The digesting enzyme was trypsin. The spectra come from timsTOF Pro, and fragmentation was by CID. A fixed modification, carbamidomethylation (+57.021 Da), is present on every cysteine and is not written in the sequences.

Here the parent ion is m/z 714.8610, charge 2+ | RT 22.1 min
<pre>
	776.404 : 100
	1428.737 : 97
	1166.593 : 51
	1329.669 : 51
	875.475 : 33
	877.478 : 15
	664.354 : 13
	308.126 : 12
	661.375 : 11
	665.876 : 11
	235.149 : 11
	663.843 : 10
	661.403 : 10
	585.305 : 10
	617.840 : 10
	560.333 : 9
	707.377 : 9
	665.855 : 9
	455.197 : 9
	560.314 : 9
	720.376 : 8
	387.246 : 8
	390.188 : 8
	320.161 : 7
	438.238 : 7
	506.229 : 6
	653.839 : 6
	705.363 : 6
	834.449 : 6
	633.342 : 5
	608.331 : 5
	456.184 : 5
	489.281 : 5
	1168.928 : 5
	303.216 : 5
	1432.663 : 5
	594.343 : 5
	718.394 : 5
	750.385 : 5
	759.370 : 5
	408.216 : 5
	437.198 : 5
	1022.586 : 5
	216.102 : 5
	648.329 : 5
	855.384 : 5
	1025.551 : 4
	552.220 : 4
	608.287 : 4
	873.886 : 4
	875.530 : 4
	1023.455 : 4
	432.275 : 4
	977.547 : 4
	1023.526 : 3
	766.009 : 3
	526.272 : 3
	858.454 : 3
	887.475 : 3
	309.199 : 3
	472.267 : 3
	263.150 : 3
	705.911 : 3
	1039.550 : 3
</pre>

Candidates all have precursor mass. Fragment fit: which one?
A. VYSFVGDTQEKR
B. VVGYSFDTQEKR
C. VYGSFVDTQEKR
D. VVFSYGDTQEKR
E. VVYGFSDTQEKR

VYGSFVDTQEKR, candidate C.

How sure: 99%
Labelled peaks: a2 = 235.149, y2 = 303.216, int YGS = 308.126, b3 = 320.161, y7^2 = 438.238, int YGSF = 455.197, y4 = 560.314, y5 = 661.375, y6-NH3 = 759.370, y6 = 776.404, y7-NH3 = 858.454, y7 = 875.475, y10 = 1166.593, y11 = 1329.669, parent = 1428.737